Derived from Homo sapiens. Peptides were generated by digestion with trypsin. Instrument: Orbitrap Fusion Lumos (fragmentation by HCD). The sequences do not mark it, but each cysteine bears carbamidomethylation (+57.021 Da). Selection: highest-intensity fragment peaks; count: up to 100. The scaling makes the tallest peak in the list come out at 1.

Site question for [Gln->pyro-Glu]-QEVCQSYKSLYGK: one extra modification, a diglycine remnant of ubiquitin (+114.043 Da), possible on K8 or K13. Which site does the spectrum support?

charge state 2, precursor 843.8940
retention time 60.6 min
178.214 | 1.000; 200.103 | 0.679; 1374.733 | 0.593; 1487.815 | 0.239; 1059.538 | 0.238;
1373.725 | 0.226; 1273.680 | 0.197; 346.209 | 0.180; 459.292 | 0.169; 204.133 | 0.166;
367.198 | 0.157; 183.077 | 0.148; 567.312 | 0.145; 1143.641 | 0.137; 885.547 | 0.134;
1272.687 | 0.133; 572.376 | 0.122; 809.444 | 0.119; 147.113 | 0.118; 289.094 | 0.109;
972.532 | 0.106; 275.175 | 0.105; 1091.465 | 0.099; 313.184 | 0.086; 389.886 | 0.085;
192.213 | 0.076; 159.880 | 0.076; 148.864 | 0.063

K8, not K13, is consistent with y2 at 204.133, y3 at 367.198 and y5 at 567.312. Position of the modification: K8. Written out: [Gln->pyro-Glu]-QEVCQSYK[GG]SLYGK.

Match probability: 0.99
Fragment matches: 147.113 y1 +K; 204.133 y2 +G; 367.198 y3 +Y; 567.312 y5 +SL; 809.444 y6 +K[GG]; 972.532 y7 +Y; 1059.538 y8 +S